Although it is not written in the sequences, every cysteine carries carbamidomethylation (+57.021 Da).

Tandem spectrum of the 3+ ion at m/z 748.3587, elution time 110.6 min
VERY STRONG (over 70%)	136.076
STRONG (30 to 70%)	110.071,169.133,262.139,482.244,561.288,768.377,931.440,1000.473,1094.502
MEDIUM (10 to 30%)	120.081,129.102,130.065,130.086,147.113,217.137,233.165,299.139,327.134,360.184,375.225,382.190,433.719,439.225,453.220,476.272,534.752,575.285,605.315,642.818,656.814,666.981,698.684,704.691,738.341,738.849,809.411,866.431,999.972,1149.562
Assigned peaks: y1 at 147.113, y2 at 262.139, y3 at 375.225, y4 at 476.272, y5 at 605.315, y6 at 768.377, y7 at 931.440, y8 at 1094.502, y16++ at 999.972, y16+++ at 666.981, b3 at 382.190, b7 at 809.411, b8 at 866.431, b8++ at 433.719, b9++ at 482.244, b10 at 1149.562, b10++ at 575.285, b11++ at 656.814, b12++ at 738.341, y1-H2O at 129.102, y1-NH3 at 130.086, a2 at 217.137, YY-CO internal at 299.139, YY internal at 327.134, immonium H at 110.071, immonium Y at 136.076, b12++ iso1 at 738.849, y16++ iso1 at 1000.473
Suggested sequence: LMHVRGDGPWYYYETIDK
Confidence: 99%
Calculated monoisotopic mass: 2242.0517 Da; Bond coverage: 13 of 17; Species: Homo sapiens; Residues whose order the peaks leave open: L1-M2, V4-D7

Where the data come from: The sample material stems from Homo sapiens. Conditions of this sample: method: Q Exactive, LC-MS/MS. The peptides come from proteins digested with trypsin. For these spectra the fragmentation method was HCD.